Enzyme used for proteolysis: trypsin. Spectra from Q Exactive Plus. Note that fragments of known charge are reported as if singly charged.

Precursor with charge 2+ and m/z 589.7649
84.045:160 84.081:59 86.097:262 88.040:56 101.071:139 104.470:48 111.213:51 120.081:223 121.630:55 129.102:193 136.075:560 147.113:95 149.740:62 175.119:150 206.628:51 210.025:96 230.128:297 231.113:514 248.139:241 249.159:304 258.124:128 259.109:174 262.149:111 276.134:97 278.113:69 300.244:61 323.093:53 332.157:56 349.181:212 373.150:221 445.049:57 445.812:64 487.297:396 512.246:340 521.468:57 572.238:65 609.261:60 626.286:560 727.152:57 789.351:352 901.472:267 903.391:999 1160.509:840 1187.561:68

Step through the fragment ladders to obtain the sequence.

The precursor has m/z 589.7649 and charge 2+, which gives a neutral mass of 1177.515 Da.

From the C-terminus, the y series, with water plus one proton (19.018) as its origin:
y1 175.119: +156.101 = R
y2 262.149: +87.030 = S
y3 349.181: +87.032 = S
y4 512.246: +163.065 = Y
y5 626.286: +114.040 = N
y6 789.351: +163.065 = Y
y7 903.391: +114.040 = N
Remainder from the last y ion to MH+: 275.13 = a gap (could be F + Q, or K + M(+15.99), in either order)

Reading, N- to C-terminus: <gap 275.13>NYNYSSR (unresolved stretches are given as masses).

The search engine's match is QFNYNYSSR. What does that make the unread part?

275.13 = QF (calculated 275.127)
Its calculated mass is 1177.515 Da, and the precursor gives 1177.515.

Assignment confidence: 0.99
Fragment matches:
  903.391 y(7)
  626.286 y(5)
  136.075 imm Y
  789.351 y(6)
  512.246 y(4)
  248.139 a(2)
  120.081 imm F
  373.150 b(3)-NH3
  349.181 y(3)
  259.109 b(2)-NH3
  84.045 imm Q-NH3
  175.119 y(1)
  101.071 a(1)
  258.124 b(2)-H2O
  262.149 y(2)
  276.134 b(2)
  278.113 internal NY
  609.261 y(5)-NH3
  332.157 y(3)-NH3